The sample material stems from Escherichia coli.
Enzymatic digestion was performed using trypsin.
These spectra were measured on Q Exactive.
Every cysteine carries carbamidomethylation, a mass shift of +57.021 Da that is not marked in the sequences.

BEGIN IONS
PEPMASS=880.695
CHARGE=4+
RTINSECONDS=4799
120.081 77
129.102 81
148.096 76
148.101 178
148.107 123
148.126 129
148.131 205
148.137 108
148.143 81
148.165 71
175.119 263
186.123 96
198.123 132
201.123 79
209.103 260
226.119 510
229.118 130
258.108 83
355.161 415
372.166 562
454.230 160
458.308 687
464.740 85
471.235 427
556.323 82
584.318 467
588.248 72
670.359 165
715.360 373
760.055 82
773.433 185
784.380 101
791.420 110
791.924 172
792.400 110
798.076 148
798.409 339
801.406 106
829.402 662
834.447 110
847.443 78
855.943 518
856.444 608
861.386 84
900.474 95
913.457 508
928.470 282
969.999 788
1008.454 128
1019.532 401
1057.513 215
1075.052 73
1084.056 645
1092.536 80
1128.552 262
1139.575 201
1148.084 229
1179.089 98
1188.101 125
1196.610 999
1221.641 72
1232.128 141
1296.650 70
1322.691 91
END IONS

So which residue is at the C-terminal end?
Arginine, i.e. R.

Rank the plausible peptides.
AHYVLMNVEAPQEVIDELETTFRFNDAVIR (99%)

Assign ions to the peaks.
120.081 [imm(F)] | 175.119 [y1] | 198.123 [PQ-CO internal] | 201.123 [VE-CO internal] | 209.103 [b2] | 226.119 [PQ internal] | 229.118 [VE internal] | 258.108 [QE internal] | 355.161 [PQE internal] | 372.166 [b3] | 454.230 [PQEV internal] | 458.308 [y4] | 464.740 [b8²⁺] | 471.235 [b4] | 556.323 [a5] | 584.318 [b5] | 670.359 [y11²⁺] | 715.360 [b6] | 791.420 [y13²⁺] | 791.924 [y13²⁺ iso1] | 798.076 [y20³⁺] | 798.409 [y20³⁺ iso1] | 801.406 [a7] | 829.402 [b7] | 834.447 [y7] | 855.943 [y14²⁺] | 856.444 [y14²⁺ iso1] | 900.474 [a8] | 913.457 [y15²⁺] | 928.470 [b8] | 969.999 [y16²⁺] | 1019.532 [y17²⁺] | 1057.513 [b9] | 1075.052 [y18-H2O²⁺] | 1084.056 [y18²⁺] | 1128.552 [b10] | 1139.575 [y19-NH3²⁺] | 1148.084 [y19²⁺] | 1188.101 [y20-NH3²⁺] | 1196.610 [y20²⁺] | 1221.641 [y10-NH3] | 1232.128 [y21²⁺] | 1296.650 [y22²⁺] | 1322.691 [y11-NH3]

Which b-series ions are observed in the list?
b2, b3, b4, b5, b6, b7, b8, b9 and b10.

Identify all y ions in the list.
y1, y4, y7, y11, y13, y14, y15, y16, y17, y18, y19, y20, y21 and y22.

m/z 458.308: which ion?
m/z 458.308 = y4; the last 4 residues (AVIR), charge 1+.

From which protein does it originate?
Small ribosomal subunit protein bS6 (rpsF, P0A4D1), residues 57 to 86.